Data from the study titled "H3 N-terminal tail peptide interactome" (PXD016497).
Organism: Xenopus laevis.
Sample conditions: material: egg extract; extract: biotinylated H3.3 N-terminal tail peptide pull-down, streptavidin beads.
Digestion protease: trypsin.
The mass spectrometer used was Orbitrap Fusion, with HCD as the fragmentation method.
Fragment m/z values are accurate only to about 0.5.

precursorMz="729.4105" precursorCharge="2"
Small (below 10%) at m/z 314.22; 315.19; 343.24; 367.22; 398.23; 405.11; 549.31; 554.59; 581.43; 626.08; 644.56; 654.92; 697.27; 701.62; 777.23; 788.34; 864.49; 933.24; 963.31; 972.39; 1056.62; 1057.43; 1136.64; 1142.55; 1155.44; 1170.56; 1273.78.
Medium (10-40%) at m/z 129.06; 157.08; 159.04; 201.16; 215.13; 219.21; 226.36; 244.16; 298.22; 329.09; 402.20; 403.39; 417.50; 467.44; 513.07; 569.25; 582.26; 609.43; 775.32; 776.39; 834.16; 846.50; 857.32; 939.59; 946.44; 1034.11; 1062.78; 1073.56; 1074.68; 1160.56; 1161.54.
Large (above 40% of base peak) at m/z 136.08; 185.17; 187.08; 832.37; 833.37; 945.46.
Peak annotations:
402.20 → y4
549.31 → y5 +F
775.32 → y7 +PE
832.37 → y8 +G
945.46 → y9 +L
1073.56 → y10 +Q
1160.56 → y11 +S
1273.78 → y12 +L
185.17 → b2 +AL
298.22 → b3 +L
1056.62 → b10
1142.55 → y11-H2O
367.22 → b4-H2O
157.08 → a2 or y1-H2O
833.37 → y8 isotope
946.44 → y9 isotope
1074.68 → y10 isotope
1161.54 → y11 isotope
Best candidate: ALLSQLGPEFGLGR
Confidence in the match: secure, 99%
Other contenders: none
Modified residues: none
Chemical formula: C66H108N18O19
Monoisotopic mass: 1456.8038 Da
Precursor mass error: +1.8 ppm
Intensity explained: 42%
Bond coverage: 8 of 13
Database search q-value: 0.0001
Order not fixed by the main ion series: A1-L2, P8-E9, G11-R14